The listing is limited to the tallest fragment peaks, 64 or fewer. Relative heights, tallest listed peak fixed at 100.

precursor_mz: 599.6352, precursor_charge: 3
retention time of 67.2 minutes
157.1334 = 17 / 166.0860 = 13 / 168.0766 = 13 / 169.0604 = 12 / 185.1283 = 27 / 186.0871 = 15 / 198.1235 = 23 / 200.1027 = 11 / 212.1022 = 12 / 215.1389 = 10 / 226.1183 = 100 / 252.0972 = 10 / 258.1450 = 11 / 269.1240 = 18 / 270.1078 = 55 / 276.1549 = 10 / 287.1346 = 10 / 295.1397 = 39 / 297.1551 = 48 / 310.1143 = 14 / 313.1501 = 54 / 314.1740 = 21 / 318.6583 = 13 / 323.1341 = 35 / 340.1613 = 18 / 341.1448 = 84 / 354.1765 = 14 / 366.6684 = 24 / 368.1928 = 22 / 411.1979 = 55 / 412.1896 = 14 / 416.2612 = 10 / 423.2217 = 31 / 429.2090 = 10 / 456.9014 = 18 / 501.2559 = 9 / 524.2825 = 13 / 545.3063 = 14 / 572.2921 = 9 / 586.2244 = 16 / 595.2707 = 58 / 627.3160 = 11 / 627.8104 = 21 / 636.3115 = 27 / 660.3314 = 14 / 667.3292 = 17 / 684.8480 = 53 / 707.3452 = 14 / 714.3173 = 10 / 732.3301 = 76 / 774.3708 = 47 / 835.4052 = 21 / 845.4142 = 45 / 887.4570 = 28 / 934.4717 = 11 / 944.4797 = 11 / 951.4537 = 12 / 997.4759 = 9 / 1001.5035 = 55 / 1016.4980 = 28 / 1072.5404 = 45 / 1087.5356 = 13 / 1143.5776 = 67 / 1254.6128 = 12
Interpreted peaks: [(276.15, "y2 +EK"), (423.22, "y3 +F"), (595.27, "y5 +GD"), (732.33, "y6 +H"), (366.67, "y6++"), (845.41, "y7 +I"), (944.48, "y8 +V"), (1001.50, "y9 +G"), (501.26, "y9++"), (1072.54, "y10 +A"), (1143.58, "y11 +A"), (572.29, "y11++"), (684.85, "y13++ +PQ"), (186.09, "b2 +QG"), (287.13, "b3 +T"), (429.21, "b5 +AA"), (258.15, "y2-H2O"), (714.32, "y6-H2O"), (1254.61, "y12-NH3"), (627.32, "y12-H2O++"), (627.81, "y12-NH3++"), (168.08, "b2-H2O"), (169.06, "b2-NH3"), (269.12, "b3-H2O"), (270.11, "b3-NH3"), (340.16, "b4-H2O"), (341.14, "b4-NH3"), (411.20, "b5-H2O"), (707.35, "b8-H2O"), (835.41, "b10-H2O"), (934.47, "b11-H2O"), (198.12, "PQ-CO internal"), (200.10, "QA internal"), (226.12, "PQ internal"), (297.16, "APQ internal"), (310.11, "HGD internal"), (368.19, "AAPQ internal"), (524.28, "PQAAGV internal")]
Sequences that fit:
1. QGTAAPQAAGVIHGDFEK	0.99
Mods: none
Chemical formula: C78H121N23O26
Explained intensity: 68%
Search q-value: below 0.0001
Protein match: Ribosome-binding ATPase YchF (ychF, Q5LV85)
Position in protein: 299-316
Taxon: Ruegeria pomeroyi

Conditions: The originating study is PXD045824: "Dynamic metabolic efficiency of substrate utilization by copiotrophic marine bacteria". Organisms in this study: Alteromonas macleodii and Ruegeria pomeroyi DSS-3. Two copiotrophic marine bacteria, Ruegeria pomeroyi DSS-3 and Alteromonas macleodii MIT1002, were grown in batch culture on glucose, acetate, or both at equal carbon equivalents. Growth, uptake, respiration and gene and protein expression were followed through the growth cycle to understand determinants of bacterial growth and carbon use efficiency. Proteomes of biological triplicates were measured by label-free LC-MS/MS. Experimental condition: strain: DSS-3; material: cells; medium: acetate. Digestion was done with trypsin. The experiment used Orbitrap Fusion as its mass spectrometer.